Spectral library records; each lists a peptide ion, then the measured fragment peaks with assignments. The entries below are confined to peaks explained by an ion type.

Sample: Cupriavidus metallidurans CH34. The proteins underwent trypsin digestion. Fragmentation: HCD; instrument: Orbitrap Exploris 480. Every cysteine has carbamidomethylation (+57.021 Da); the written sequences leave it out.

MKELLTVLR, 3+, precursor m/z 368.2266
129.114  39 = imm. R | 158.092  87 = y1-17 | 173.128  222 = internal TV-28 | 175.119  591 = y1 | 185.164  109 = internal VL-28
194.139  41 = y3(2+) | 197.129  44 = internal LT-18 | 201.123  153 = internal TV | 213.160  52 = internal VL | 215.138  68 = internal LT
243.134  51 = internal EL | 260.142  106 = b2 | 271.176  209 = y2-17 | 288.203  724 = y2 | 353.219  66 = internal KEL-18
371.176  42 = b3-18 | 371.230  77 = internal KEL | 387.271  662 = y3 | 389.185  147 = b3 | 470.310  64 = y4-18
474.273  40 = a4 | 477.314  52 = y8-18(2+) | 488.319  1000 = y4 | 502.269  163 = b4 | 583.391  100 = y5-18
601.403  61 = y5 | 615.353  42 = b5 | 696.475  88 = y6-18 | 714.492  42 = y6 | 825.524  98 = y7-18
843.527  40 = y7
Probability correct: 99%

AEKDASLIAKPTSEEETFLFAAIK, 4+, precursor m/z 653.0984
260.197  337 = y2 | 290.150  267 = internal FAA | 312.155  1000 = b3-17 | 331.234  306 = y3 | 387.186  201 = internal DASL
402.271  424 = y4 | 403.235  211 = internal LFAA | 549.341  785 = y5 | 602.278  225 = b6 | 662.423  858 = y6
715.360  523 = b7 | 809.493  541 = y7 | 899.477  244 = b9 | 910.530  321 = y8
Probability correct: 99%

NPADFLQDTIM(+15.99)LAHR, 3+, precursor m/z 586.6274
158.092  120 = y1-17 | 175.119  1000 = y1 | 212.103  112 = b2 | 283.141  140 = b3 | 312.175  169 = y2
383.214  121 = y3 | 496.303  180 = y4 | 579.337  291 = y5-64 | 643.333  173 = y5 | 908.492  93 = y8-64
972.497  133 = y8
Probability correct: 99%